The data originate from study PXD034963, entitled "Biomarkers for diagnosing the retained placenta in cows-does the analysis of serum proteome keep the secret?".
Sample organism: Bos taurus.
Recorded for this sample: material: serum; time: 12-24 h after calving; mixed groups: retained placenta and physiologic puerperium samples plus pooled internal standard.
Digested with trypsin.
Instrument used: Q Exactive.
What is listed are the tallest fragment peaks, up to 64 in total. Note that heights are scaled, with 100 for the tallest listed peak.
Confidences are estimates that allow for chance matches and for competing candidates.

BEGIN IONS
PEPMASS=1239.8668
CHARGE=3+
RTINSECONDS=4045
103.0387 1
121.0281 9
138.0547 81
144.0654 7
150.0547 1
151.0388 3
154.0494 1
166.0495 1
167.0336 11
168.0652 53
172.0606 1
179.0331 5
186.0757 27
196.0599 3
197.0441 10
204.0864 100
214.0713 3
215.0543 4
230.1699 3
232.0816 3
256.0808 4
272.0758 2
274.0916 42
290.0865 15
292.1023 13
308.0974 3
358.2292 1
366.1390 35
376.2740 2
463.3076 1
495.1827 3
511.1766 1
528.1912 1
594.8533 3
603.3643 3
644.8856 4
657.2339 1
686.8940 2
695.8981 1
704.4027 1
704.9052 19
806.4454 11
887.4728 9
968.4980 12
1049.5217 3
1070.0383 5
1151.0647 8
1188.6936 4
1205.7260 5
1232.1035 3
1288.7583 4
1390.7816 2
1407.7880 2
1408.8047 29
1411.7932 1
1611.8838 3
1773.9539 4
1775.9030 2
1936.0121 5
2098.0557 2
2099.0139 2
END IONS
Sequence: [TMT6plex]-QN[Glycan:HexNAc4Hex5NeuAc2NeuGc1]GTLSK[TMT6plex]
Probability: 90%
Runners-up: none found
Mods: a TMT 6/10/11-plex tag on the N-terminus, an N-glycan of composition HexNAc4Hex5NeuAc2NeuGc1 on N2 and a TMT 6/10/11-plex tag on K7
Molecular formula: C141[13C]8H247N19[15N]2O86
Theoretical neutral mass: 3716.5809 Da
Precursor mass error: -0.6 ppm
Explained intensity: 82%
Peak annotations: 138.0547 (HexNAc fragment), 144.0654 (HexNAc fragment), 168.0652 (HexNAc-2H2O), 186.0757 (HexNAc-H2O), 204.0864 (HexNAc), 230.1699 (whole tag), 274.0916 (NeuAc-H2O), 290.0865 (NeuGc-H2O), 292.1023 (NeuAc), 308.0974 (NeuGc), 358.2292 (b_1), 366.1390 (HexHexNAc), 376.2740 (y_1), 463.3076 (y_2), 528.1912 (Hex2HexNAc), 603.3643 (Y0(2+)), 657.2339 (HexHexNAcNeuAc), 704.9052 (Y1(2+)), 806.4454 (Y2(2+)), 887.4728 (Y3(2+)), 968.4980 (Y4(2+)), 1049.5217 (Y5(2+)), 1205.7260 (Y0), 1408.8047 (Y1), 1611.8838 (Y2), 1773.9539 (Y3), 1936.0121 (Y4), 2098.0557 (Y5)